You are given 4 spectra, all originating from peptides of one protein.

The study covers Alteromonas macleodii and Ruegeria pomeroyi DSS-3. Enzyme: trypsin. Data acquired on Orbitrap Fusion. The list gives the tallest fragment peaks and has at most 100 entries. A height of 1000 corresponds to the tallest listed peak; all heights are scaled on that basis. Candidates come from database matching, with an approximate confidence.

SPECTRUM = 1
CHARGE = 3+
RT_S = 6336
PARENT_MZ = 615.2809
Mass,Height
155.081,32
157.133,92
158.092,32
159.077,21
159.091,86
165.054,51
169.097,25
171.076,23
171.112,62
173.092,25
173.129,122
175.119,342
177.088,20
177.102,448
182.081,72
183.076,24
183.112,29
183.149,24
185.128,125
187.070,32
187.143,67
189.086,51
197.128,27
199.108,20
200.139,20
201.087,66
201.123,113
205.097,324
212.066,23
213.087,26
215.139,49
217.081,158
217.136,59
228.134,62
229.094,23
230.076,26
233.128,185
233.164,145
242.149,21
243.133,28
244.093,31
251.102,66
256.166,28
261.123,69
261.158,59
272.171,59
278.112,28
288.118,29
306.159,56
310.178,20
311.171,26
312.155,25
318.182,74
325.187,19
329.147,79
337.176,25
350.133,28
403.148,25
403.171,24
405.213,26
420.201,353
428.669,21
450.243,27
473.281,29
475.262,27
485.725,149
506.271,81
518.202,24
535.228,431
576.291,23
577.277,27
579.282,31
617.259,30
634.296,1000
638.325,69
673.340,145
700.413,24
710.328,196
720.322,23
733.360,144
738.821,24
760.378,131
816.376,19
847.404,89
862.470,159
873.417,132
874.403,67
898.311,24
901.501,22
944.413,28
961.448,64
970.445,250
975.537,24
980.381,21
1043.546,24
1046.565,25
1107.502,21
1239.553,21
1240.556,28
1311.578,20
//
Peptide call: GFLSEADYNNVVDNMR
Chance of being right: 0.99
Annotated peaks:
| m/z | ion |
|---|---|
| 175.119 | y(1) |
| 306.159 | y(2) |
| 420.201 | y(3) |
| 535.228 | y(4) |
| 634.296 | y(5) |
| 733.360 | y(6) |
| 847.404 | y(7) |
| 961.448 | y(8) |
| 1239.553 | y(10) |
| 205.097 | b(2) |
| 318.182 | b(3) |
| 405.213 | b(4) |
| 720.322 | b(7) |
| 158.092 | y(1)-NH3 |
| 403.171 | y(3)-NH3 |
| 518.202 | y(4)-NH3 |
| 944.413 | y(8)-NH3 |
| 177.102 | a(2) |
| 159.077 | int AD-CO |
| 173.092 | int EA-CO |
| 173.129 | int LS-CO |
| 183.076 | int EA-H2O |
| 183.112 | int LS-H2O |
| 187.070 | int AD |
| 189.086 | int SE-CO |
| 201.087 | int EA |
| 201.123 | int LS |
| 217.081 | int SE |
| 229.094 | int NN |
| 230.076 | int DN |
| 233.164 | int FL-CO |
| 261.158 | int FL |
| 278.112 | int YN |
| 288.118 | int SEA |
| 329.147 | int VDN |
| 350.133 | int ADY |
| 403.148 | int SEAD |
| 1240.556 | y(10) 13C |

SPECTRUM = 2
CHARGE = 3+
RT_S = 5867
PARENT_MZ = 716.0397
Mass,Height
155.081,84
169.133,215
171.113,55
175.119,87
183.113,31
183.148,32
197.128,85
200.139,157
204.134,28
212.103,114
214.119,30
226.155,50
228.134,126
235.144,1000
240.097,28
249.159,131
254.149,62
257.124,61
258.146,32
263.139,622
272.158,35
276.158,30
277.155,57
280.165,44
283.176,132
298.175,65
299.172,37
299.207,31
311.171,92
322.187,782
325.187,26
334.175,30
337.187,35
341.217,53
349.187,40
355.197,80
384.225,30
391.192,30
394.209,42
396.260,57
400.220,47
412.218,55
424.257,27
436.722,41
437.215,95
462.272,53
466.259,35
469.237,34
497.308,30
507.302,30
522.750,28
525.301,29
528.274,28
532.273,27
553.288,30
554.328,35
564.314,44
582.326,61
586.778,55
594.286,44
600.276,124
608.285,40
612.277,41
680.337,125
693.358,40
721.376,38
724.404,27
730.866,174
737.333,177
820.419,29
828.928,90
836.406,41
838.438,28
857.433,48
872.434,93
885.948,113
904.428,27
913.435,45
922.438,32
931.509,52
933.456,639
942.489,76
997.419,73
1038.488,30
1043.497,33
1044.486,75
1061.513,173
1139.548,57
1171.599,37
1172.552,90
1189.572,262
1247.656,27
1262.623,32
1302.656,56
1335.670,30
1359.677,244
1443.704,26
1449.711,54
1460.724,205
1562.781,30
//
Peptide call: VYLGGPVTGIQQPVHYDFR
Chance of being right: 0.99
Annotated peaks:
| m/z | ion |
|---|---|
| 175.119 | y(1) |
| 322.187 | y(2) |
| 437.215 | y(3) |
| 600.276 | y(4) |
| 737.333 | y(5) |
| 836.406 | y(6) |
| 933.456 | y(7) |
| 1061.513 | y(8) |
| 1189.572 | y(9) |
| 1302.656 | y(10) |
| 1359.677 | y(11) |
| 680.337 | y(11)++ |
| 1460.724 | y(12) |
| 730.866 | y(12)++ |
| 828.928 | y(14)++ |
| 857.433 | y(15)++ |
| 885.948 | y(16)++ |
| 942.489 | y(17)++ |
| 263.139 | b(2) |
| 1043.497 | y(8)-H2O |
| 1044.486 | y(8)-NH3 |
| 522.750 | y(8)-NH3++ |
| 1172.552 | y(9)-NH3 |
| 586.778 | y(9)-NH3++ |
| 1443.704 | y(12)-NH3 |
| 820.419 | y(14)-NH3++ |
| 235.144 | a(2) |
| 155.081 | int GP |
| 169.133 | int PV-CO |
| 171.113 | int LG |
| 197.128 | int PV |
| 212.103 | int GGP |
| 228.134 | int LGG |
| 249.159 | int YL-CO |
| 254.149 | int GPV |
| 257.124 | int QQ |
| 258.146 | int VTG |
| 272.158 | int TGI |
| 277.155 | int YL |
| 280.165 | int PVT-H2O |
| 298.175 | int PVT |
| 299.172 | int GIQ |
| 311.171 | int GGPV |
| 325.187 | int QPV |
| 334.175 | int YLG |
| 355.197 | int GPVT |
| 400.220 | int TGIQ |
| 612.277 | int PVHYD |
Likely also present: VIDHEVYGLTSPLLTTSDGK (3+, m/z 715.71): y(2) 204.134, b(5) 594.286, y(6) 608.285, b(6) 693.358, y(7) 721.376, b(8) 913.435, y(9) 931.509

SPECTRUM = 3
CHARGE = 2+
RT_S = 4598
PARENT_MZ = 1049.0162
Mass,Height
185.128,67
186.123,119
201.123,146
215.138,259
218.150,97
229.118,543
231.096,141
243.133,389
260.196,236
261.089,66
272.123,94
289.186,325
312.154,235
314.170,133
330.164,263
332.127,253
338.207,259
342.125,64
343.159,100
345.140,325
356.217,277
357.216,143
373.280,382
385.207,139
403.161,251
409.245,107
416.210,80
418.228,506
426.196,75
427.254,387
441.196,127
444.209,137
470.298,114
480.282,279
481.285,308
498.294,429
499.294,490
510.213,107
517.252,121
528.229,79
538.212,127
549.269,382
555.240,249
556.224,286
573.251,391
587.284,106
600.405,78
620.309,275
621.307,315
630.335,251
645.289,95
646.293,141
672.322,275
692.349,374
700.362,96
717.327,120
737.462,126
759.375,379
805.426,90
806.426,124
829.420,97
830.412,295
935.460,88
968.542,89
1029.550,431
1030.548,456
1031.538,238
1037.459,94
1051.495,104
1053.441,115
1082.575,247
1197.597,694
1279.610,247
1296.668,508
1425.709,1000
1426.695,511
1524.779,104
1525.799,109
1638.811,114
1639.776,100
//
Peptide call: VETENVEVDNC(cam)AHQVLLK
Chance of being right: 0.99
Annotated peaks:
| m/z | ion |
|---|---|
| 260.196 | y(2) |
| 373.280 | y(3) |
| 600.405 | y(5) |
| 737.462 | y(6) |
| 968.542 | y(8) |
| 1082.575 | y(9) |
| 1197.597 | y(10) |
| 1296.668 | y(11) |
| 1425.709 | y(12) |
| 1524.779 | y(13) |
| 1638.811 | y(14) |
| 229.118 | b(2) |
| 330.164 | b(3) |
| 573.251 | b(5) |
| 672.322 | b(6) |
| 312.154 | b(3)-H2O |
| 441.196 | b(4)-H2O |
| 555.240 | b(5)-H2O |
| 556.224 | b(5)-NH3 |
| 201.123 | a(2) |
| 343.159 | int ENV |
| 345.140 | int TEN |
| 444.209 | int TENV |

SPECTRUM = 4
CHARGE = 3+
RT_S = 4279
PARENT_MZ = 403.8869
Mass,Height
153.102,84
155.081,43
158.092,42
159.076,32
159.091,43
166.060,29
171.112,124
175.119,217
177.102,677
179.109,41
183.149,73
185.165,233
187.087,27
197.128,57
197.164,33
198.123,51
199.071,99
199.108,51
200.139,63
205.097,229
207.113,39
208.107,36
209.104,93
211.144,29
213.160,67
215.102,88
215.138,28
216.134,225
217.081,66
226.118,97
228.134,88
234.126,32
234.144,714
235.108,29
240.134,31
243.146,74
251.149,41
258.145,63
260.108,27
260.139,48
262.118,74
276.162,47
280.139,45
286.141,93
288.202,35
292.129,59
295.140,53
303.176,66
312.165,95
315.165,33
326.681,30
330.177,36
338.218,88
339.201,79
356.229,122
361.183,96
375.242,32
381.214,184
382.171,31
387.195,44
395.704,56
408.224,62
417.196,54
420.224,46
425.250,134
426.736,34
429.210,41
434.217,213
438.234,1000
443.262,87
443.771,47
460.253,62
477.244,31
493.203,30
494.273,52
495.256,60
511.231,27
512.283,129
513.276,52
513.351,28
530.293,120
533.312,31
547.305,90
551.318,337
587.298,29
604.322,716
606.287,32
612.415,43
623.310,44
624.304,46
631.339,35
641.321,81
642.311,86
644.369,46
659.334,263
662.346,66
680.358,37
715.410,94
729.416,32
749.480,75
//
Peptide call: KNLSSELGFSK
Chance of being right: 0.99
Annotated peaks:
| m/z | ion |
|---|---|
| 234.144 | y(2) |
| 381.214 | y(3) |
| 438.234 | y(4) |
| 551.318 | y(5) |
| 276.162 | y(5)++ |
| 680.358 | y(6) |
| 243.146 | b(2) |
| 356.229 | b(3) |
| 443.262 | b(4) |
| 530.293 | b(5) |
| 659.334 | b(6) |
| 216.134 | y(2)-H2O |
| 420.224 | y(4)-H2O |
| 533.312 | y(5)-H2O |
| 662.346 | y(6)-H2O |
| 226.118 | b(2)-NH3 |
| 338.218 | b(3)-H2O |
| 339.201 | b(3)-NH3 |
| 425.250 | b(4)-H2O |
| 512.283 | b(5)-H2O |
| 641.321 | b(6)-H2O |
| 642.311 | b(6)-NH3 |
| 631.339 | a(6) |
| 171.112 | int LG |
| 177.102 | int GF-CO |
| 199.071 | int SE-H2O |
| 200.139 | int NL-CO |
| 205.097 | int GF |
| 207.113 | int FS-CO |
| 217.081 | int SE |
| 228.134 | int NL |
| 235.108 | int FS |
| 292.129 | int GFS |
| 315.165 | int NLS |
| 417.196 | int LSSE |

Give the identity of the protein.
Adenylyl-sulfate kinase (sat, Q5LV02, Ruegeria pomeroyi).

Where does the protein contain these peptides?
GFLSEADYNNVVDNMR (56-71), VYLGGPVTGIQQPVHYDFR (151-169), KNLSSELGFSK (435-445), VETENVEVDNCAHQVLLK (543-560).

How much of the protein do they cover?
In residues: 64 of 569, or 11%.